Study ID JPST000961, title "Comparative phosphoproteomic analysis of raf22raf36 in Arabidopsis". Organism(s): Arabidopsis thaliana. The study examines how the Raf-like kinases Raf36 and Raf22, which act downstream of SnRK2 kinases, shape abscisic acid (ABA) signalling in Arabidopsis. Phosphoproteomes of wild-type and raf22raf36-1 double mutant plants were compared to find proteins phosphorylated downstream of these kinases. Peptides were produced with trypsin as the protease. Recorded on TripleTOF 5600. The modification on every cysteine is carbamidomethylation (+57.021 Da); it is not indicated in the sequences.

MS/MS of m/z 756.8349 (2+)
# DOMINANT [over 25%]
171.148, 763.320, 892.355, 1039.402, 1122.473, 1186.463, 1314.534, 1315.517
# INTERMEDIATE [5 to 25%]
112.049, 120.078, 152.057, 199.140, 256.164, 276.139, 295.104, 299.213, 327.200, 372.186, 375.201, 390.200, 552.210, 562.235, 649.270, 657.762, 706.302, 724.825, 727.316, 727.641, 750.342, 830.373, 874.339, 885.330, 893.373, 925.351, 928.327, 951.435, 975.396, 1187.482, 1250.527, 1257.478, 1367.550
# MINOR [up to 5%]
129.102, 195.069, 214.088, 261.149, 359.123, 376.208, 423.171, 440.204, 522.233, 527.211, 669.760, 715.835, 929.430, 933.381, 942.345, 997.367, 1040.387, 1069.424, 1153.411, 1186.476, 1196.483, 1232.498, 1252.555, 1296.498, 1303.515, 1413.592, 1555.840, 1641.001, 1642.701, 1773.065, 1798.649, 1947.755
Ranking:
- VVGAFM[Oxidation]EGGSGDENK (prob. 99%)
Elemental formula: C62H97N17O25S
Calculated mass: 1511.6562 Da
Precursor error: -0.6 ppm
Bond coverage: 11 of 14
Annotation: 120.078 (immonium F), 129.102 (y1-H2O), 171.148 (a2), 256.164 (b3), 327.200 (b4), 372.186 (y3-H2O), 375.201 (internal VGAF), 390.200 (y3), 423.171 (internal GAFM[Oxidation]), 649.270 (y6), 657.762 (y13²⁺), 706.302 (y7), 750.342 (b7), 763.320 (y8), 874.339 (y9-H2O), 892.355 (y9), 951.435 (b10), 975.396 (y10-CH4SO), 1039.402 (y10), 1122.473 (y11-CH4SO), 1186.463 (y11), 1250.527 (y13-CH4SO), 1296.498 (y13-H2O), 1314.534 (y13), 1413.592 (y14)